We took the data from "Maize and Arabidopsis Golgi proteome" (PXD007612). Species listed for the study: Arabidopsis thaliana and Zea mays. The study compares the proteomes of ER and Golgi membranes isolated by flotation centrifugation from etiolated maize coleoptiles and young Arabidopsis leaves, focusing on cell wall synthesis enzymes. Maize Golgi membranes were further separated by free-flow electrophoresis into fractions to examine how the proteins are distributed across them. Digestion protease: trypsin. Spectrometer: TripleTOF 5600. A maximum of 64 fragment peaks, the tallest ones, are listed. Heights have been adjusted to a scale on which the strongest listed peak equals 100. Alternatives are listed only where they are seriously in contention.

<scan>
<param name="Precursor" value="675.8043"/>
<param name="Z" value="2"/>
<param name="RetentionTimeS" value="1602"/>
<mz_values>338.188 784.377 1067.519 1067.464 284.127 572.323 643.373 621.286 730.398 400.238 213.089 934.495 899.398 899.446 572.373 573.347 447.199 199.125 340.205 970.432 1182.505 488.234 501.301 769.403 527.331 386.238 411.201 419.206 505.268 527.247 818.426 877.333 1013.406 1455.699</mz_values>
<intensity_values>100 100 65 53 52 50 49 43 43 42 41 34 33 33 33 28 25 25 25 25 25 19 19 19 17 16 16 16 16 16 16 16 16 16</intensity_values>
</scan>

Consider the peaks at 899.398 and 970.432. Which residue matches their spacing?
The gap comes to 71.034. The residue that fits is alanine (A), residue mass 71.037.

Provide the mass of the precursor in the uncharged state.
1349.594 Da, which is the difference m/z − 1.00728 multiplied by 2.

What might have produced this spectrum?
{"APDPADYPADYR": "99%"}

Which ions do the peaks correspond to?
m/z 284.127: b3
m/z 338.188: y2
m/z 621.286: y5
m/z 784.377: y6
m/z 899.398: y7
m/z 970.432: y8
m/z 1013.406: b10
m/z 1067.464: y9
m/z 1182.505: y10

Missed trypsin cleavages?
None.

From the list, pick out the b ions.
b3 and b10.